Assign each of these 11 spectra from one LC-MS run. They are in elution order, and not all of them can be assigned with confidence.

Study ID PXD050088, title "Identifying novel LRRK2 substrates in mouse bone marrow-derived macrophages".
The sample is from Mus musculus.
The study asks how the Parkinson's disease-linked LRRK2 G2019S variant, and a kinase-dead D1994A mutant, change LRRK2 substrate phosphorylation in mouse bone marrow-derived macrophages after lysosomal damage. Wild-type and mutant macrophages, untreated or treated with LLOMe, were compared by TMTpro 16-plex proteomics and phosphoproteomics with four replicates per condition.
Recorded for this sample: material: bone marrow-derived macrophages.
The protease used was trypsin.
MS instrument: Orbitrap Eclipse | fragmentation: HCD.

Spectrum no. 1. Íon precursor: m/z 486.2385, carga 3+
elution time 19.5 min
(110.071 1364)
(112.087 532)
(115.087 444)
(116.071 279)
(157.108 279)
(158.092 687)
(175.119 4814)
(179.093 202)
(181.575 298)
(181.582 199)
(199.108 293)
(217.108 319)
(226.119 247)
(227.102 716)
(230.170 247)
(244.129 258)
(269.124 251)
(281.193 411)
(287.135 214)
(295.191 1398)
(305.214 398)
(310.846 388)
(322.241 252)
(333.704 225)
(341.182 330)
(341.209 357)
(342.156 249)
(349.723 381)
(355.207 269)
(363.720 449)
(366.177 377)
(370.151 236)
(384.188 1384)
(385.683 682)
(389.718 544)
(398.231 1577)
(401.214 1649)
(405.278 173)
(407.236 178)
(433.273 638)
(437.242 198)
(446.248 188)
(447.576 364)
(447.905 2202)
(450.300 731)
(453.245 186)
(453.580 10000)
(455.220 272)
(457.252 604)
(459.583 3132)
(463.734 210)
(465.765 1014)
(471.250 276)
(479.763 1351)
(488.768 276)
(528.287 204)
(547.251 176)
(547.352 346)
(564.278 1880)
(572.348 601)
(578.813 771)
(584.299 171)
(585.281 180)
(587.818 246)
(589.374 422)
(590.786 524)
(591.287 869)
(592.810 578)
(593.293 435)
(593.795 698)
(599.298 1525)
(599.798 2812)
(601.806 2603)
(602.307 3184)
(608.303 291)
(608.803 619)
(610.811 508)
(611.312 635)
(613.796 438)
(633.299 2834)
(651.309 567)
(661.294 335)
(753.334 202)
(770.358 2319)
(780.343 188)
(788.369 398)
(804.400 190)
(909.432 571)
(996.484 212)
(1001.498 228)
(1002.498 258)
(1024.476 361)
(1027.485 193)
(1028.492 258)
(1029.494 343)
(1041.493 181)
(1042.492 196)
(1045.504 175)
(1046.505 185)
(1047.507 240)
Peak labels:
y1+ +R 175.119
y3+ +PE 401.214
y4+ +Y 564.278
b1+ +(+304.21)-Q 433.273
b2+ +R 589.374
b2++ 295.191
b3++ +H 363.720
y1-H2O+ 157.108
y1-NH3+ 158.092
y2-NH3+ 287.135
y3-NH3+ 384.188
y4-NH3+ 547.251
y5-H3PO4+ 633.299
y6-H3PO4+ 770.358
y6-H3PO4++ 385.683
y7-H3PO4++ 463.734
b2-NH3+ 572.348
b3-NH3++ 355.207
b4-H3PO4++ 398.231
b5-H3PO4++ 479.763
b6-H3PO4++ 528.287
b7-H3PO4++ 592.810
a1+ 405.278
prec-H3PO4+++ 453.580
PE-CO internal 199.108
PE internal 227.102
imm. H 110.071
imm. R-NH3 112.087
tag ion 305.214
Top candidate: (+304.21)-QRHS(+79.97)YPER (secure)
Monoisotopic mass: 1455.6945 Da | Precursor error: -0.5 ppm | Cleavages seen: 6 of 7

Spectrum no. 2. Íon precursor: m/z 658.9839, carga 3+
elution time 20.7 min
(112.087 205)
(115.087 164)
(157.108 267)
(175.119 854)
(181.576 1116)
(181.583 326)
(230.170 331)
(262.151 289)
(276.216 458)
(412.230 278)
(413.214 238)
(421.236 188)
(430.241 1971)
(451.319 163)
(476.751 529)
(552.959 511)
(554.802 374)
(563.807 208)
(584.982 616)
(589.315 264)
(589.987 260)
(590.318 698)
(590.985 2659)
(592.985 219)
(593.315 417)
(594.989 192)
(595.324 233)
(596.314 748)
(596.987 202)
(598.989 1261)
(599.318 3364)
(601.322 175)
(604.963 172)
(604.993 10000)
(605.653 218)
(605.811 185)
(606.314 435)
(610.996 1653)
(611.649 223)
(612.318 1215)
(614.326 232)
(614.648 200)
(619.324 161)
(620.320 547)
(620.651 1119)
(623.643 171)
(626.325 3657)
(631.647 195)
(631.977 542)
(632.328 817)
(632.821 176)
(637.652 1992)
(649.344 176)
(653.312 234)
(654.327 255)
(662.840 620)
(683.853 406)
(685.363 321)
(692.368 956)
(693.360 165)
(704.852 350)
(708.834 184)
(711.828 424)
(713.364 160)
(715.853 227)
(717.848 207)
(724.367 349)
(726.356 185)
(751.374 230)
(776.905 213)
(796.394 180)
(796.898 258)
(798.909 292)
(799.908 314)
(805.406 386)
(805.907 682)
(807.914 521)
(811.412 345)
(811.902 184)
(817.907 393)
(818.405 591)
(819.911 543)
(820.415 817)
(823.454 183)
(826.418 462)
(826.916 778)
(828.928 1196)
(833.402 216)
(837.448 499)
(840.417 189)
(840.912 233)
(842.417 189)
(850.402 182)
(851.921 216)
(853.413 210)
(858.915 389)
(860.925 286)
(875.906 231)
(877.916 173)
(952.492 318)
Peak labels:
y1+ +R 175.119
y2+ +S 262.151
y4+ +PA 430.241
y12++ 711.828
b7++ 605.811
y1-H2O+ 157.108
y4-H2O+ 412.230
y4-NH3+ 413.214
y6-H3PO4+ 596.314
y8-H3PO4+ 823.454
y9-H3PO4+ 952.492
y9-H3PO4++ 476.751
y10-H3PO4++ 554.802
y11-H3PO4++ 619.324
y12-H3PO4++ 662.840
y13-H3PO4++ 713.364
b8-H2O++ 632.328
b8-NH3++ 632.821
b10-H3PO4++ 724.367
b13-H3PO4++ 851.921
prec-H3PO4+++ 626.325
prec-CH4SO+++ 637.652
prec-NH3+++ 653.312
imm. R-NH3 112.087
Top candidate: (+304.21)-M(+15.99)TSERERAPS(+79.97)PASR (favoured); or (+304.21)-M(+15.99)TS(+79.97)ERERAPSPASR (outside chance)
Same sequence; the site is what is uncertain.

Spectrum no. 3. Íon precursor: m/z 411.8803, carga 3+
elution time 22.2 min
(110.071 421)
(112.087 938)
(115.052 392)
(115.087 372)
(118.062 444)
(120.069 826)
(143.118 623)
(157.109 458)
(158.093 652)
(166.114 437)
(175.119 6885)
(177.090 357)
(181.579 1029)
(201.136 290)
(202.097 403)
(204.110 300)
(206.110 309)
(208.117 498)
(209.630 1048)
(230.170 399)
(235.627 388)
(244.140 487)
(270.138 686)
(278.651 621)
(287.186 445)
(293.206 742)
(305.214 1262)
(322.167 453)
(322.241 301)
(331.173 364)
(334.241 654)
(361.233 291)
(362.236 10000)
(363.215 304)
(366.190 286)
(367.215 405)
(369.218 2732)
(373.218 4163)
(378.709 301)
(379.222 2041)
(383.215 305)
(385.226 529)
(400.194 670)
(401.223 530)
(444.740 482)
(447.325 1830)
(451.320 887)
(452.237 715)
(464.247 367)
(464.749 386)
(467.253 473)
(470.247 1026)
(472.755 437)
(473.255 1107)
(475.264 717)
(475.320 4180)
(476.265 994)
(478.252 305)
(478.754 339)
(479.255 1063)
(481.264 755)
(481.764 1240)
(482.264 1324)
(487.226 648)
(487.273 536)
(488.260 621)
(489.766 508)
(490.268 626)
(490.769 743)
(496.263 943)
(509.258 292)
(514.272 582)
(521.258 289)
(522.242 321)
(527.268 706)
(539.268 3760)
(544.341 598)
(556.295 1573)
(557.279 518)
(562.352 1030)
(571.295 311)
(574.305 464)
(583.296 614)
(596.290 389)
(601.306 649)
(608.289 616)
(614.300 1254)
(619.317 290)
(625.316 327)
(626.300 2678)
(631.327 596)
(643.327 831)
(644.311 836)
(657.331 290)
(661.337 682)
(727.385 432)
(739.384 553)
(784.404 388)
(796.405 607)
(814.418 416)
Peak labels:
y1+ +R 175.119
y2++ +R 166.114
y3++ +S 209.630
b1+ +(+304.21)-G 362.236
b2+ +L 475.320
b3+ +S 562.352
y1-H2O+ 157.109
y1-NH3+ 158.093
y3-NH3+ 401.223
y4-H3PO4+ 487.273
y4-H3PO4++ 244.140
y5-H3PO4+ 574.305
y6-H3PO4+ 661.337
y6-H3PO4++ 331.173
b3-H2O+ 544.341
b7-H2O++ 521.258
a1+ 334.241
a2+ 447.325
prec-H3PO4+++ 379.222
imm. R-NH3 112.087
tag ion 305.214
Top candidate: (+304.21)-GLSSS(+79.97)SRR (favoured); or (+304.21)-GLSS(+79.97)SSRR (outside chance)
Same sequence; the site is what is uncertain.

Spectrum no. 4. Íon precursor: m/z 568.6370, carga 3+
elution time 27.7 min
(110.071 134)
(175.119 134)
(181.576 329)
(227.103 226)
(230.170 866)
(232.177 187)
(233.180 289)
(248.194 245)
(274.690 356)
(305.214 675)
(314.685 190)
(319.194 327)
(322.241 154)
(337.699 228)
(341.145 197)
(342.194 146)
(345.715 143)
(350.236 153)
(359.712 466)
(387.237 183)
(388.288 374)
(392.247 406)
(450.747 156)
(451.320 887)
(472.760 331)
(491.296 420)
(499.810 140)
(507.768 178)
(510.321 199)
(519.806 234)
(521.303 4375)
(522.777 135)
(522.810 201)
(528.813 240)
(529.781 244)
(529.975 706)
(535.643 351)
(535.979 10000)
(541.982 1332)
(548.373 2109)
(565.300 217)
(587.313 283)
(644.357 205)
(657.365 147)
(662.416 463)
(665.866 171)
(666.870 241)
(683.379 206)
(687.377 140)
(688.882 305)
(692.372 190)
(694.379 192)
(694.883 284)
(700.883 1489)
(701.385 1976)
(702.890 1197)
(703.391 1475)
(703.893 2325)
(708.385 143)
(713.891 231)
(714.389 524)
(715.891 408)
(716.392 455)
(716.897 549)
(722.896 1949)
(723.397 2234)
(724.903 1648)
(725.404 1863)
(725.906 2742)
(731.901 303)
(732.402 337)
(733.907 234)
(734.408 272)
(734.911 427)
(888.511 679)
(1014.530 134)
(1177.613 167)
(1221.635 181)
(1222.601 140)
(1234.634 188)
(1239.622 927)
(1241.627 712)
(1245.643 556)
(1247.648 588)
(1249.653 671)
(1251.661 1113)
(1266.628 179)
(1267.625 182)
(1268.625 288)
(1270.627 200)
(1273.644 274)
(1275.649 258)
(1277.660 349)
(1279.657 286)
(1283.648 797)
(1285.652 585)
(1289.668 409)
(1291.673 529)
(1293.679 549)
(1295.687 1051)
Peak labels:
y1+ +K(+304.21) 451.320
y2+ +P 548.373
y2++ 274.690
y3+ +N 662.416
y5+ +PE 888.511
y6++ +R 522.810
b1+ +(+304.21)-S 392.247
b4-H3PO4++ 359.712
b6-H3PO4++ 472.760
b7-H3PO4++ 529.781
prec-H3PO4+++ 535.979
PEN internal 341.145
tag ion 305.214
Top candidate: (+304.21)-STS(+79.97)RPENPK(+304.21) (favoured); or (+304.21)-ST(+79.97)SRPENPK(+304.21) (outside chance)
Same sequence; the site is what is uncertain.

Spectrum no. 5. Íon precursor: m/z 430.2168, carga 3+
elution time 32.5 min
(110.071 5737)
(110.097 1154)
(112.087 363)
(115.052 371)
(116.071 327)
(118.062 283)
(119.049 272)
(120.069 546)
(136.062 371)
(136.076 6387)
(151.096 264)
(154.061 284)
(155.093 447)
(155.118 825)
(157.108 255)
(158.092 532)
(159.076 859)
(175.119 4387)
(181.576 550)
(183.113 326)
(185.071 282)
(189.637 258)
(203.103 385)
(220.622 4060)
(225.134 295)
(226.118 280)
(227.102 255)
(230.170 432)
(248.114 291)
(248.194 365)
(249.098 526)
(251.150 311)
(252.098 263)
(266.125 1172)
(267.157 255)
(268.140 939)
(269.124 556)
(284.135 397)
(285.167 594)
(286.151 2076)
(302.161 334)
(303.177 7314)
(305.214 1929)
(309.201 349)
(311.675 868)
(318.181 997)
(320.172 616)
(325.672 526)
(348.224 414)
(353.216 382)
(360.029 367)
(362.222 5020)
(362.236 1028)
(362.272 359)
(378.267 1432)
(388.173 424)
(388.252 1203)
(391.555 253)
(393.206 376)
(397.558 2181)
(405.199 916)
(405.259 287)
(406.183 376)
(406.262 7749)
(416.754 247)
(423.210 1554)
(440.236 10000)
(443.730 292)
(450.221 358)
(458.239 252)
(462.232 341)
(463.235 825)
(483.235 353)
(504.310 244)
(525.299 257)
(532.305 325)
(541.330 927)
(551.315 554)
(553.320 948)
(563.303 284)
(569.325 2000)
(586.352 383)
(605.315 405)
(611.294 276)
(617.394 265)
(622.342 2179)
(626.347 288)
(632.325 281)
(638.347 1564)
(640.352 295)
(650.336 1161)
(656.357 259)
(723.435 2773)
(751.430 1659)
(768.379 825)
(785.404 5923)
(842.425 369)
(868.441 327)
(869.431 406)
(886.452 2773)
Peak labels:
y1+ +R 175.119
y2+ +Q 303.177
y3+ +H 440.236
y3++ 220.622
y4+ +L 553.320
b1+ +(+304.21)-T 406.262
b2+ +Y 569.325
y1-H2O+ 157.108
y1-NH3+ 158.092
y2-H2O+ 285.167
y2-NH3+ 286.151
y3-NH3+ 423.210
y5-H3PO4+ 622.342
y5-H3PO4++ 311.675
y6-H3PO4+ 785.404
y6-H3PO4++ 393.206
b2-H2O+ 551.315
b3-H3PO4+ 638.347
b4-H3PO4+ 751.430
a1+ 378.267
a2+ 541.330
prec-H3PO4+++ 397.558
LH internal 251.150
HQ internal 266.125
imm. H 110.071
imm. R-NH3 112.087
imm. Y 136.076
tag ion 305.214
Top candidate: (+304.21)-TYS(+79.97)LHQR (secure)
Monoisotopic mass: 1287.6297 Da | Precursor error: -0.9 ppm | Cleavages seen: 6 of 6

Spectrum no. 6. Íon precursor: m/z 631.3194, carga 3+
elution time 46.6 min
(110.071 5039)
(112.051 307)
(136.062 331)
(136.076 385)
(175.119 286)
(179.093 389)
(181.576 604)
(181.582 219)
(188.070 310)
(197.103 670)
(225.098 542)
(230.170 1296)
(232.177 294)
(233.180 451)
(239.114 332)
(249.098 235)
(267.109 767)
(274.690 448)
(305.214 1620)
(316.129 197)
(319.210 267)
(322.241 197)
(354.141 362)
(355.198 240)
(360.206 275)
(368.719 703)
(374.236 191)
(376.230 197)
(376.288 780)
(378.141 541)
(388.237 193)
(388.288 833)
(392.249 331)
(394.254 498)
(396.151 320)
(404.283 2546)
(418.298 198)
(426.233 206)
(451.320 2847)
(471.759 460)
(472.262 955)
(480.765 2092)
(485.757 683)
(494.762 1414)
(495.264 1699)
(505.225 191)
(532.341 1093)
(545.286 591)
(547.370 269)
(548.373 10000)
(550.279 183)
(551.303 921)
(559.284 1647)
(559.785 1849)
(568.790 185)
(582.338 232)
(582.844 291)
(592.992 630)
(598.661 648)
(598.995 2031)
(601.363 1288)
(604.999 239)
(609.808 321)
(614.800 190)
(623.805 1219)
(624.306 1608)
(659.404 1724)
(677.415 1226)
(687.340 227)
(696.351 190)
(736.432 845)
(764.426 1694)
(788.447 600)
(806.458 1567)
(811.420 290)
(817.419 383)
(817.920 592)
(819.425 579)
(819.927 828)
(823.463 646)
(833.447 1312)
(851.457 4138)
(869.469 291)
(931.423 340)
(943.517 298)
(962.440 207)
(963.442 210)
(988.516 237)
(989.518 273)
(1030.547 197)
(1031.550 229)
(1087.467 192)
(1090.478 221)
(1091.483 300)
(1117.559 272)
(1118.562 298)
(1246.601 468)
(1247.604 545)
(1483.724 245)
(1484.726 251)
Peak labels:
y1+ +K(+304.21) 451.320
y2+ +P 548.373
y2++ 274.690
y3+ +E 677.415
y4+ +E 806.458
y5+ +H 943.517
y5++ 472.262
y6+ +S 1030.547
b1+ +(+304.21)-V 404.283
b2+ +Q 532.341
y3-H2O+ 659.404
y4-H2O+ 788.447
b3-H3PO4+ 601.363
b4-H3PO4+ 764.426
b5-H3PO4+ 851.457
b5-H2O+ 931.423
b6-H3PO4+ 988.516
b6-H3PO4++ 494.762
b7-H3PO4+ 1117.559
b7-H3PO4++ 559.284
b8-H3PO4+ 1246.601
b8-H3PO4++ 623.805
a1+ 376.288
prec-H3PO4+++ 598.661
SH-CO internal 197.103
SH internal 225.098
HE-CO internal 239.114
HE-H2O internal 249.098
HE internal 267.109
SHE internal 354.141
HEE-H2O internal 378.141
HEE internal 396.151
imm. H 110.071
imm. Y 136.076
tag ion 305.214
b6-H3PO4++ iso1 495.264
b7-H3PO4++ iso1 559.785
b8-H3PO4++ iso1 624.306
b6-H3PO4+ iso1 989.518
y6+ iso1 1031.550
b7-H3PO4+ iso1 1118.562
b8-H3PO4+ iso1 1247.604
Top candidate: (+304.21)-VQS(+79.97)YSHEEPK(+304.21) (secure)
Monoisotopic mass: 1890.9374 Da | Precursor error: -0.5 ppm | Cleavages seen: 8 of 9

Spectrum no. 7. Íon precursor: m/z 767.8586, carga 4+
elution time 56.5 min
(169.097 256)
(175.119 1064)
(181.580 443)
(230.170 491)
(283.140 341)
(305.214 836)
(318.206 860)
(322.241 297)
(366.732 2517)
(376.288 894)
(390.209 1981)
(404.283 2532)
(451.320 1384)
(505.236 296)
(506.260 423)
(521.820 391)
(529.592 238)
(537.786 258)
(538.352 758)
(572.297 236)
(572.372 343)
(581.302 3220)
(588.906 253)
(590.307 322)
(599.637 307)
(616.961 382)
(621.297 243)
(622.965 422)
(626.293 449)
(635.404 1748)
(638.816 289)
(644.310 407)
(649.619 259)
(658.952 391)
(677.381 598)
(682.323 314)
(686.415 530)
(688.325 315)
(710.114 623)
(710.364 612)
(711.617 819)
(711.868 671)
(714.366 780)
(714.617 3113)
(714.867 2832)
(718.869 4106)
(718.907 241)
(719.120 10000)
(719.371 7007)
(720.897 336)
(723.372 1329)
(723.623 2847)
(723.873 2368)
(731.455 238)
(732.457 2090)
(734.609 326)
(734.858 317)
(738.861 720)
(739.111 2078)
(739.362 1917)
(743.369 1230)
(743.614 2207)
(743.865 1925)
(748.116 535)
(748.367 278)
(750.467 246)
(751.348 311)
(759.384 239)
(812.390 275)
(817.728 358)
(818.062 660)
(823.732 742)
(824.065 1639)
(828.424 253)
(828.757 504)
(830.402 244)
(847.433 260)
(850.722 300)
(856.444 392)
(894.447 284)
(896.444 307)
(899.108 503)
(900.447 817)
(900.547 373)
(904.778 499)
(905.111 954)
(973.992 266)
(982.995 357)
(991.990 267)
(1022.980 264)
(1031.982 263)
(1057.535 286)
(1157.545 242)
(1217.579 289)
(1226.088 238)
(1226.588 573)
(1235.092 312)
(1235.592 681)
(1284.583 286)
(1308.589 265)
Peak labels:
y1+ +R 175.119
y3+ +SQ 390.209
y4+ +D 505.236
y10++ 537.786
y11++ +S 581.302
y12++ +D 638.816
b1+ +(+304.21)-V 404.283
b3+ +PA 572.372
b4+ +N 686.415
b7++ +VTR 521.820
y5-NH3+ 644.310
y10-NH3+ 1057.535
y11-H2O++ 572.297
b10-H3PO4++ 677.381
b11-H3PO4++ 720.897
a1+ 376.288
prec-H3PO4++++ 743.369
tag ion 305.214
prec-H3PO4++++ iso1 743.614
prec-H3PO4++++ iso2 743.865
Top candidate: (+304.21)-VPANVTRQNS(+79.97)SS(+79.97)SDSGGSIVRDSQR (outside chance); or (+304.21)-VPANVTRQNS(+79.97)SSS(+79.97)DSGGSIVRDSQR (outside chance); or (+304.21)-VPANVTRQNS(+79.97)S(+79.97)SSDSGGSIVRDSQR (outside chance); or (+304.21)-VPANVT(+79.97)RQNSSS(+79.97)SDSGGSIVRDSQR (outside chance)
Same sequence; the site is what is uncertain.

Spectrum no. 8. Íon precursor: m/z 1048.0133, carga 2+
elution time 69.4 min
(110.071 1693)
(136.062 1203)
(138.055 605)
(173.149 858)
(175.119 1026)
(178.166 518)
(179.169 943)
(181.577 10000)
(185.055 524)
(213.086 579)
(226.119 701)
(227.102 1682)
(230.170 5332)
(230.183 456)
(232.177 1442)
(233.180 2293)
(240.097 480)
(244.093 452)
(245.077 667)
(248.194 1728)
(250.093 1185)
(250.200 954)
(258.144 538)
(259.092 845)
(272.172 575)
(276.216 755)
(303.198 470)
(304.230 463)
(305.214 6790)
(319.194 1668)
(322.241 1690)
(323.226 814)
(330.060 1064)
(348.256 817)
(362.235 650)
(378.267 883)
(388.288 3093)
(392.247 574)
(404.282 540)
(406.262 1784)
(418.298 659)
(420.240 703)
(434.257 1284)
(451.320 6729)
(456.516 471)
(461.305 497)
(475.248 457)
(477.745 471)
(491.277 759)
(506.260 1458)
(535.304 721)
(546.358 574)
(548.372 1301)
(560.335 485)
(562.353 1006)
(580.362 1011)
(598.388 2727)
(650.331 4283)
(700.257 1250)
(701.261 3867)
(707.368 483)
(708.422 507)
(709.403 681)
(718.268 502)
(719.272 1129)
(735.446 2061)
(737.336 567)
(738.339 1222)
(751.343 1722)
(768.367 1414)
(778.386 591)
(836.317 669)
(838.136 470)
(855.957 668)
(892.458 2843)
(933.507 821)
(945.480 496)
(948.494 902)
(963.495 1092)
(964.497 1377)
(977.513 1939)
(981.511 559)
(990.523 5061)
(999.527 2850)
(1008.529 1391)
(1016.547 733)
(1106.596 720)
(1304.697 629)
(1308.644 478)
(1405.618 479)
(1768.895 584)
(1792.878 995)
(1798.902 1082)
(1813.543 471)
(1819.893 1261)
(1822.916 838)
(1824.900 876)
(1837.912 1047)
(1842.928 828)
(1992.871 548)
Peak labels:
y1+ +K(+304.21) 451.320
y2+ +F 598.388
y3+ +H 735.446
b1+ +(+304.21)-T 406.262
b2+ +E 535.304
b3+ +D 650.331
b5+ +LE 892.458
b6+ +A 963.495
y5-H3PO4+ 933.507
b6-H2O+ 945.480
a1+ 378.267
imm. H 110.071
tag ion 305.214
Top candidate: (+304.21)-TEDLEATS(+79.97)EHFK(+304.21) (probable); or (+304.21)-TEDLEAT(+79.97)SEHFK(+304.21) (outside chance)
Same sequence; the site is what is uncertain.
Monoisotopic mass: 2094.0168 Da | Precursor error: -2.2 ppm | Cleavages seen: 8 of 11

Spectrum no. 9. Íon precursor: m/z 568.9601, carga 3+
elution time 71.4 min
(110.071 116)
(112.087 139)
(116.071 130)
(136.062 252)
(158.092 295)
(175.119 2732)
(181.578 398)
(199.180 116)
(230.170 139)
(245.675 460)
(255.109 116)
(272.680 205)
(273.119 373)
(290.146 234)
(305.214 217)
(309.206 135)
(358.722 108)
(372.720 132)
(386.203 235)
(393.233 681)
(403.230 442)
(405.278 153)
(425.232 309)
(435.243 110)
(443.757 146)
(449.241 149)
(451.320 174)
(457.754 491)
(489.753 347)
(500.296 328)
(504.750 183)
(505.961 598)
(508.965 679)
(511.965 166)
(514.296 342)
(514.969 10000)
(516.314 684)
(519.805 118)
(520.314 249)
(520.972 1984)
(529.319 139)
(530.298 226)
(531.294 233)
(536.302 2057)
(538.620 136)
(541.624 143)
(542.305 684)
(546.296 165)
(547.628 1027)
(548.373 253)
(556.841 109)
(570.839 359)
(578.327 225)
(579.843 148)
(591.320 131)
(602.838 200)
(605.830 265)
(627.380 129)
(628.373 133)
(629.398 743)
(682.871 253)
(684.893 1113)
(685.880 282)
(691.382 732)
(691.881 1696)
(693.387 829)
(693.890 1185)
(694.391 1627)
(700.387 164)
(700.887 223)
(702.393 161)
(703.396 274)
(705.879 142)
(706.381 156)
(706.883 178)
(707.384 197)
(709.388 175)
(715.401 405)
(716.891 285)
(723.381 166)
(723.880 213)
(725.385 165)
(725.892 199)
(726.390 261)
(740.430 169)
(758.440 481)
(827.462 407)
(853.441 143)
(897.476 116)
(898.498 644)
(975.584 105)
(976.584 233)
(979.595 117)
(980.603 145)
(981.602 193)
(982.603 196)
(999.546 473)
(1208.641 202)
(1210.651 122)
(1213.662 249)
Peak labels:
y1+ +R 175.119
y2+ +D 290.146
y3+ +L 403.230
y4+ +L 516.314
y5+ +L 629.398
y6+ +E 758.440
y1-NH3+ 158.092
y2-NH3+ 273.119
y3-NH3+ 386.203
y6-H2O+ 740.430
y7-H3PO4+ 827.462
y8-H3PO4+ 898.498
y9-H3PO4+ 999.546
y10-H3PO4++ 578.327
b2-NH3+ 591.320
b3-H2O+ 691.382
b5-H3PO4++ 425.232
b6-H3PO4++ 489.753
b7-H3PO4++ 546.296
b8-H3PO4++ 602.838
b10-H3PO4++ 716.891
prec-H3PO4+++ 536.302
prec-CH4SO+++ 547.628
imm. R-NH3 112.087
tag ion 305.214
Top candidate: (+304.21)-M(+15.99)RTAS(+79.97)ELLLDR (secure)
Monoisotopic mass: 1703.8602 Da | Precursor error: -1.0 ppm | Cleavages seen: 6 of 10

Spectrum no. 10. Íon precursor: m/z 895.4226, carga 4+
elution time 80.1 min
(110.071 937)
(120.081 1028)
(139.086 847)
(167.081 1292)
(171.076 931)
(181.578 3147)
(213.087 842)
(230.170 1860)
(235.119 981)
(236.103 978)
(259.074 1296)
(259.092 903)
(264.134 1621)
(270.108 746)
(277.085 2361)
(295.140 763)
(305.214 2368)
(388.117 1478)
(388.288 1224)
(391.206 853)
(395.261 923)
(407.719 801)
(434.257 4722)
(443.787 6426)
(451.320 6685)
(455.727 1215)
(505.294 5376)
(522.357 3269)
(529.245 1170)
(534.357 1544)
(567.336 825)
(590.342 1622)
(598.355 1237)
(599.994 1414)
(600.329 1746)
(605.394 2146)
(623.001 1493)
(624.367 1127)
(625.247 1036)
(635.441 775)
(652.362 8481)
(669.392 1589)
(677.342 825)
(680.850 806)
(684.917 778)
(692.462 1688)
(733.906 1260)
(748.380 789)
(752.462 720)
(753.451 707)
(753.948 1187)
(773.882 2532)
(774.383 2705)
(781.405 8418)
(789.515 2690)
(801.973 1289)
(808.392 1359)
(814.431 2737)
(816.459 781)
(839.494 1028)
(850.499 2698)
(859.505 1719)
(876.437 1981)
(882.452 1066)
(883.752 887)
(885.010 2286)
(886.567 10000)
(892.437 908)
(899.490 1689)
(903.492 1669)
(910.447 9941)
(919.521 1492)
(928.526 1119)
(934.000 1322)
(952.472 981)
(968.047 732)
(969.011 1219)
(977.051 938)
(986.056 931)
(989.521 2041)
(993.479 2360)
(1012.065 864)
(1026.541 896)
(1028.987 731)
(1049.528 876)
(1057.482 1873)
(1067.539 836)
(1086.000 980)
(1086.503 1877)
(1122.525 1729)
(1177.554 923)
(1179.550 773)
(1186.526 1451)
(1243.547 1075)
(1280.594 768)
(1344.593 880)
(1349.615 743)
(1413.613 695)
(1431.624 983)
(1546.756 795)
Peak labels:
y1+ +K(+304.21) 451.320
y2+ +M(+15.99) 598.355
y3+ +A 669.392
y4+ +F 816.459
y5+ +S 903.492
b1+ +(+304.21)-E 434.257
b3+ +NE 677.342
b4+ +A 748.380
b5+ +Q 876.437
b6+ +L 989.521
b9++ +PHH 680.850
b11+ +GE 1546.756
b11++ 773.882
b17++ 1086.000
y2-CH4SO+ 534.357
y3-CH4SO+ 605.394
y3-NH3+ 652.362
y4-CH4SO+ 752.462
y5-CH4SO+ 839.494
PPDEAD internal 625.247
imm. H 110.071
imm. F 120.081
tag ion 305.214
b11++ iso1 774.383
b17++ iso1 1086.503
Top candidate: (+304.21)-ENEAQLPHHGEPPDEADLS(+79.97)PQSFAM(+15.99)K(+304.21) (secure)
Monoisotopic mass: 3577.6682 Da | Precursor error: -1.9 ppm | Cleavages seen: 13 of 25

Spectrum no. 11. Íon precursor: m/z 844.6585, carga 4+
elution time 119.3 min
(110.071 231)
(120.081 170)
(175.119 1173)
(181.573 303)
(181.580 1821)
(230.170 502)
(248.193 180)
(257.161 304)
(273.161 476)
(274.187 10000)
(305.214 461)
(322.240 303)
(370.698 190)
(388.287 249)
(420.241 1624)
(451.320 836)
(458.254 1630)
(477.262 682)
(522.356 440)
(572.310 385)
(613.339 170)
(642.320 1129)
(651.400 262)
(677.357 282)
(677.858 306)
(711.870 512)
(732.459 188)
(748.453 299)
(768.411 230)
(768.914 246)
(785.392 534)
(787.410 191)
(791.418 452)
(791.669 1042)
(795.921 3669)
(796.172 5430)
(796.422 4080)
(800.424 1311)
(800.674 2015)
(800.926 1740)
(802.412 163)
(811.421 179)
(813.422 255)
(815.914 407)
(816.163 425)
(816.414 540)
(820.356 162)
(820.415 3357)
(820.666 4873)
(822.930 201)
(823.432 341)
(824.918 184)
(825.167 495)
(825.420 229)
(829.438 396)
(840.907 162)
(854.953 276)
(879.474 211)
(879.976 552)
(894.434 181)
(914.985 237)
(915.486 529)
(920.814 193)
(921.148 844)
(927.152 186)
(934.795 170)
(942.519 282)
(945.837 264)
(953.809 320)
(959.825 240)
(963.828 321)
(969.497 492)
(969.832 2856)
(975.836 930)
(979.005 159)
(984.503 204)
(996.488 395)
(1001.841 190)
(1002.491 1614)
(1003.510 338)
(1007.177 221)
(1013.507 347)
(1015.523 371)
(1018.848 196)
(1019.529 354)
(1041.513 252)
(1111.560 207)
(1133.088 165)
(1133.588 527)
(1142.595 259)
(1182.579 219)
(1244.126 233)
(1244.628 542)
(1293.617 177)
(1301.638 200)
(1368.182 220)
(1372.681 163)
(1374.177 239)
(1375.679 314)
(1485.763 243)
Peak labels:
y1+ +R 175.119
y2+ +V 274.187
y4++ +RD 273.161
y7+ +GAE 802.412
y8++ +L 458.254
y10++ +LD 572.310
y14++ 787.410
y15++ +A 822.930
y16++ +L 879.474
y17+++ +S(+79.97) 642.320
b1+ +(+304.21)-D 420.241
b2+ +G 477.262
b6+ 829.438
b7+ +L 942.519
y2-NH3+ 257.161
y7-NH3+ 785.392
y9-NH3+ 1013.507
b6-H2O+ 811.421
b11-H3PO4++ 677.357
tag ion 305.214
b11-H3PO4++ iso1 677.858
y15++ iso1 823.432
Top candidate: (+304.21)-DGPPSALGS(+79.97)RES(+79.97)LATLSELDLGAERDVR (favoured); or (+304.21)-DGPPS(+79.97)ALGSRES(+79.97)LATLSELDLGAERDVR (outside chance)
Same sequence; the site is what is uncertain.